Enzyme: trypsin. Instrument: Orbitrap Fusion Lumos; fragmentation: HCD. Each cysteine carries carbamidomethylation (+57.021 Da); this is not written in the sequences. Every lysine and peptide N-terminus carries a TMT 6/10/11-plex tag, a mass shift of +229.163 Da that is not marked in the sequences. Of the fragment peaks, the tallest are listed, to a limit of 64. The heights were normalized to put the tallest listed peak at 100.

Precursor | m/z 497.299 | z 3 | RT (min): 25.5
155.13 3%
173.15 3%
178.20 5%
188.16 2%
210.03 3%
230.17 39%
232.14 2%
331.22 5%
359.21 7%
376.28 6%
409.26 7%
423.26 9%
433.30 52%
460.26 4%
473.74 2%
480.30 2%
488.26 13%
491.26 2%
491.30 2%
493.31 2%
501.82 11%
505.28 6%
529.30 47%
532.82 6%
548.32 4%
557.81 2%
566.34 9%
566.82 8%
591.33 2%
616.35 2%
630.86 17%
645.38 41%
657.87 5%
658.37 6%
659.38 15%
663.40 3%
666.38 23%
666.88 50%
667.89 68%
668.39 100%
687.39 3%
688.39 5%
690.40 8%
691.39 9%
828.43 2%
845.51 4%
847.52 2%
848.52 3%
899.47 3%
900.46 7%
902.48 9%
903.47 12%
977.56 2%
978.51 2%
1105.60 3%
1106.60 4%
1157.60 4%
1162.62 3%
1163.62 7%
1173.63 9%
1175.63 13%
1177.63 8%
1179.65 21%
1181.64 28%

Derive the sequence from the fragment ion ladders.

The 3+ precursor at m/z 497.299 corresponds to a neutral mass of 1488.875 Da.

y ladder, starting at 19.018 for water plus a proton, read from the C-terminus:
y1 376.28: +357.26 = K(+229.16)
y2 433.30: +57.02 = G
y3 548.32: +115.02 = possibly D
y4 645.38: +97.06 = P
Going from the last y ion to the whole peptide (MH+): 844.50 = a gap that this step does not resolve

For the b series, read from the N-terminus and start from a proton (1.007):
b1 359.21: +358.20 = E with the terminal +229.16
b2 488.26: +129.05 = E
b3 845.51: +357.25 = K(+229.16)

Combined: EEKP[115.02]GK. These steps give only the mass of each gap.

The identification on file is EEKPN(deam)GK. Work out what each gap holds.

N(deam) weighs 115.027, for the gap of 115.02.
Total: 1488.876 Da calculated, 1488.875 Da from the precursor.

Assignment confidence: very strong
Matched peaks: {"230.17": "tag ion", "331.22": "a1", "359.21": "b1", "376.28": "y1", "423.26": "b3^2+", "433.30": "y2", "460.26": "a2", "488.26": "b2", "491.30": "precursor-18^3+", "493.31": "y5-17^2+", "501.82": "y5^2+", "529.30": "b5^2+", "548.32": "y3", "557.81": "b6^2+", "566.34": "y6^2+", "645.38": "y4", "845.51": "b3"}